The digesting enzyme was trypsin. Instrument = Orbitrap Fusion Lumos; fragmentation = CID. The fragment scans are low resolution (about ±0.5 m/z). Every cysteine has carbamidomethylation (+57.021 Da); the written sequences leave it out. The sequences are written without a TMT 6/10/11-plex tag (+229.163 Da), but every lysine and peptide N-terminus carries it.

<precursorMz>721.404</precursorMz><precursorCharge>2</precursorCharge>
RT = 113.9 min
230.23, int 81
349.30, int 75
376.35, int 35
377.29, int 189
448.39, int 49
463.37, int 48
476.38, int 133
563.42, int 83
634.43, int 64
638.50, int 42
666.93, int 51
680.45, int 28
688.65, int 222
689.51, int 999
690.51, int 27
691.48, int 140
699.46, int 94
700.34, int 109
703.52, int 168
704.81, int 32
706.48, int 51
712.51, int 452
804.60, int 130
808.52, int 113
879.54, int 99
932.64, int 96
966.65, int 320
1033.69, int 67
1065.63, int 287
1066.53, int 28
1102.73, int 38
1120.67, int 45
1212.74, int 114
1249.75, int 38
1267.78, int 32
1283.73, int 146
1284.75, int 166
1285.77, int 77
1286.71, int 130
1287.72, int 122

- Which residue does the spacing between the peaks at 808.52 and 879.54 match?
  The gap equals 71.02 and corresponds to alanine (A), which has a residue mass of 71.04.

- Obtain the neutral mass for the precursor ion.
  1440.793 Da, i.e. (m/z − 1.00728) × 2.

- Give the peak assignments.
  638.50 [y5]; 376.35 [y6++]; 808.52 [y7]; 879.54 [y8]; 966.65 [y9]; 1065.63 [y10]; 377.29 [b1]; 476.38 [b2]; 563.42 [b3]; 634.43 [b4]; 691.48 [b5]; 804.60 [b6]; 932.64 [b7]; 1033.69 [b8]; 1120.67 [b9]; 1267.78 [b10]; 1102.73 [b9-H2O]; 1249.75 [b10-H2O]; 349.30 [a1]; 448.39 [a2]; 712.51 [precursor-H2O++]; 1066.53 [y10 isotope]

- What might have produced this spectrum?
  * FVSAGIQTSFR - 0.99

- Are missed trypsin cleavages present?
  The peptide contains none.